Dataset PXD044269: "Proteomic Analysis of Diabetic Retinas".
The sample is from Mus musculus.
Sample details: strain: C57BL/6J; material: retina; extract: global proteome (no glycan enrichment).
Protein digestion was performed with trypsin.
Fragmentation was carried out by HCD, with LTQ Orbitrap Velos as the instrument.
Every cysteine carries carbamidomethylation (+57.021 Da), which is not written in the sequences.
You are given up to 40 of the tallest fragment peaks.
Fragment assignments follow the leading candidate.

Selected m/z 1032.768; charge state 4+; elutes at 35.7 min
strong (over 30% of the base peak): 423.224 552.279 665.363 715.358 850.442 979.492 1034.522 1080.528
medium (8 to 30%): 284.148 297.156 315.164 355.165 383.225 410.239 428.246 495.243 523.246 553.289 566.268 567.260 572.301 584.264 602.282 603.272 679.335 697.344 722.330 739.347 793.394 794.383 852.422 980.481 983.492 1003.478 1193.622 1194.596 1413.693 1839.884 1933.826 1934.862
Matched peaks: y4 (552.28) | y5 (665.36) | y7 (850.44) | y8 (979.49) | y9 (1080.53) | y10 (1193.62) | y12 (1413.69) | y16 (1839.88) | b6 (602.28) | b7 (715.36) | b4-H2O (355.17) | b6-H2O (584.26) | b7-H2O (697.34) | internal-PIPD (423.22)
Top candidate: N[Deamidated]GSITQIPILTM[Oxidation]PNDDITHPIPDLTGYITEGQIYVDR, 0.85
Chemical formula: C182H287N45O62S
Calculated mass: 4127.0409 Da
Explained intensity: 53%
Bond coverage: 10 of 36
Taxon: Mus musculus
Measured neutral mass: 4127.043 Da
Order taken from the database: N1-Q6, P8-I21, P22-T25, G26-Y27, G31-Q32, Y34-R37